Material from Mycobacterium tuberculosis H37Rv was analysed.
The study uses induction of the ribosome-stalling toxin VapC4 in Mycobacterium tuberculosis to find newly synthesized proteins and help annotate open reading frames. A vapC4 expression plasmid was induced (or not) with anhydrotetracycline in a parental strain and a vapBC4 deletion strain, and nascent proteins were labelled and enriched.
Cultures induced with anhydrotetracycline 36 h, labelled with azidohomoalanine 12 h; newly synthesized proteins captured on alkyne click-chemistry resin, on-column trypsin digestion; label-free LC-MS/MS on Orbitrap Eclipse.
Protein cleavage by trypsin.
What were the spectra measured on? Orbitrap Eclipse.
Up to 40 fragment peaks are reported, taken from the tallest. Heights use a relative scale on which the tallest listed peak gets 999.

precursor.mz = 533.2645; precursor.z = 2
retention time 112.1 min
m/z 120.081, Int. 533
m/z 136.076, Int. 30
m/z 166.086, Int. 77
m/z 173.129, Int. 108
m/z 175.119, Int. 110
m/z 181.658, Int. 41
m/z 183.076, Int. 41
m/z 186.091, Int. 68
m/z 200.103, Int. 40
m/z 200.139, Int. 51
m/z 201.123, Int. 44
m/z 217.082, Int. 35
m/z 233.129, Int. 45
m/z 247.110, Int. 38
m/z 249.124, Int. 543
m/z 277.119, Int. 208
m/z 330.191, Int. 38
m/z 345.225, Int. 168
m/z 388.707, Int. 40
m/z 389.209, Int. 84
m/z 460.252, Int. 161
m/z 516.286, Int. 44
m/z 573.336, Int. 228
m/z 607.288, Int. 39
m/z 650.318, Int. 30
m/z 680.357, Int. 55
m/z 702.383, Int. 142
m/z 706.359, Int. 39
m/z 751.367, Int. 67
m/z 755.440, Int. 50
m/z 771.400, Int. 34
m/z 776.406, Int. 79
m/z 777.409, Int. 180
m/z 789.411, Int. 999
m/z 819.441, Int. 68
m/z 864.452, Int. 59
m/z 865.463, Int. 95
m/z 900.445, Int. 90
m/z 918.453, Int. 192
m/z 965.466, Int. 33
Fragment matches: 175.12 = y1, 345.23 = y3, 460.25 = y4, 573.34 = y5, 702.38 = y6, 789.41 = y7, 918.45 = y8, 277.12 = b2, 771.40 = y7-H2O, 900.45 = y8-H2O, 249.12 = a2, 217.08 = int(ES), 120.08 = imm F
Plausible peptides: {"FESEIDAVR": "99%"}
Modified residues: none
Chemical formula: C46H72N12O17
Precursor mass error: +0.6 ppm
Cleavages seen: 7 of 8
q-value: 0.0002
From protein: Uncharacterized protein Rv2229c (Rv2229c, P9WLH3)
Protein's organism: Mycobacterium tuberculosis
Observed mass: 1064.514 Da
Order not fixed by the main ion series: A7-V8